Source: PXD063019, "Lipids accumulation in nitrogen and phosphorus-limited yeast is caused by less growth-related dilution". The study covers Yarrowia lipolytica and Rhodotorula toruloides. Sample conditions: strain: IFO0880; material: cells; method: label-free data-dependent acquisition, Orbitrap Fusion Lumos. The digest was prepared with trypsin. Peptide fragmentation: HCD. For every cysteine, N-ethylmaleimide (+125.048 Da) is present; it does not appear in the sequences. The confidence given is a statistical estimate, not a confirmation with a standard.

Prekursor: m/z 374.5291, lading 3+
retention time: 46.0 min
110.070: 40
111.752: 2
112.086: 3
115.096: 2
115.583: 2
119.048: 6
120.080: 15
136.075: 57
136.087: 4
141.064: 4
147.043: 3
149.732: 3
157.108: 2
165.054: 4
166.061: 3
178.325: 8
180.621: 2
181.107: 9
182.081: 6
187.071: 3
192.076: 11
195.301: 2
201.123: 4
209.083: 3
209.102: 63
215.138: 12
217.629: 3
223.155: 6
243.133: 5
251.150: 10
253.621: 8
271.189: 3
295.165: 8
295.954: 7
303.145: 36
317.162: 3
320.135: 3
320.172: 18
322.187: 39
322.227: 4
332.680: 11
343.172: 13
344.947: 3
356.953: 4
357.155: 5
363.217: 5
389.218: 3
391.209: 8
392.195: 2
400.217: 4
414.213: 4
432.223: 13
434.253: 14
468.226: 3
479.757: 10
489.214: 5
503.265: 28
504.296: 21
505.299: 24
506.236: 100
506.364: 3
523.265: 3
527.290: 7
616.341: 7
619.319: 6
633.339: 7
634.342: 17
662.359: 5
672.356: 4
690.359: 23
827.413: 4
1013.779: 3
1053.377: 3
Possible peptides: {"YRADIAHLY": 0.99}
Formula: C52H76N14O14
Theoretical neutral mass: 1120.5665 Da
Mass error: -1.0 ppm
Share of listed intensity explained: 67%
Ion assignments: 182.081 [y1+], 295.165 [y2+], 432.223 [y3+], 503.265 [y4+], 616.341 [y5+], 479.757 [y8++], 320.172 [b2+], 391.209 [b3+], 506.236 [b4+], 253.621 [b4++], 619.319 [b5+], 690.359 [b6+], 827.413 [b7+], 414.213 [b7++], 303.145 [b2-NH3+], 489.214 [b4-NH3+], 363.217 [a3+], 662.359 [a6+], 181.107 [internal AH-CO], 187.071 [internal AD], 209.102 [internal AH], 223.155 [internal HL-CO], 251.150 [internal HL], 322.187 [internal IAH], 343.172 [internal RAD], 110.070 [Imm-H], 112.086 [Imm-R-NH3], 136.075 [Imm-Y]